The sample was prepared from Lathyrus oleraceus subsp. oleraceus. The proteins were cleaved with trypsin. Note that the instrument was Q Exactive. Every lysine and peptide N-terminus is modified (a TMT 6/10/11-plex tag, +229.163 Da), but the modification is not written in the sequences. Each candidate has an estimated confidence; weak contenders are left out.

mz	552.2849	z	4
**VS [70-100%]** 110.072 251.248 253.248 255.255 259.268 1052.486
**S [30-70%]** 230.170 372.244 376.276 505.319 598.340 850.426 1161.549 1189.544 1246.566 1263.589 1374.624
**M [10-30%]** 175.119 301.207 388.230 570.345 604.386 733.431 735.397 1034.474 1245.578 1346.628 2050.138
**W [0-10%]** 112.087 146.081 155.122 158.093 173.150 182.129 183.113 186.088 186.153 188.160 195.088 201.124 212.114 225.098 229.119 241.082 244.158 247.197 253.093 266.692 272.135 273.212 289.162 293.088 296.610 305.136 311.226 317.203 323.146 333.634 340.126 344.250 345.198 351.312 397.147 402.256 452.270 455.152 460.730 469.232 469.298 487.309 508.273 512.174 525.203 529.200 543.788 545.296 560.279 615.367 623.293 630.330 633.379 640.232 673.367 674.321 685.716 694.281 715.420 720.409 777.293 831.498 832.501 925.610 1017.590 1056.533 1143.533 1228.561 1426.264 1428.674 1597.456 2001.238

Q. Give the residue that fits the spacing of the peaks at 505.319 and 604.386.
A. For a gap of 99.067, the match is valine (V), with residue mass 99.068.

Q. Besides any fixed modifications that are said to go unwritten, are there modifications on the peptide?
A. No, none.

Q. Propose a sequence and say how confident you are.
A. AAPEHDSDHGQVEVEK
Est. probability: 99%

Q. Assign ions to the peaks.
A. {"Imm-H": 110.072, "internal GQ-CO": 158.093, "internal GQ": 186.088, "internal HG": 195.088, "internal VE-CO": 201.124, "internal HD-CO": 225.098, "internal VE": 229.119, "cleaved tag": 230.170, "y2-H2O²⁺": 244.158, "internal HD": 253.093, "a1": 273.212, "b1": 301.207, "internal HGQ": 323.146, "internal HDS": 340.126, "a2": 344.250, "b2": 372.244, "y1": 376.276, "internal SDHG": 397.147, "internal HDSD": 455.152, "b7²⁺": 469.232, "b3": 469.298, "y2-H2O": 487.309, "y2": 505.319, "a4": 570.345, "b4": 598.340, "y3": 604.386, "y4-H2O": 715.420, "y4": 733.431, "b5": 735.397, "y5": 832.501, "b6": 850.426, "b8-H2O": 1034.474, "b8": 1052.486, "a9": 1161.549, "b9": 1189.544, "b10-H2O": 1228.561, "b10": 1246.566, "a11": 1346.628, "b11": 1374.624}

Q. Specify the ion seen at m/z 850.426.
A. m/z 850.426 is b6: the first 6 residues (AAPEHD), charge 1+.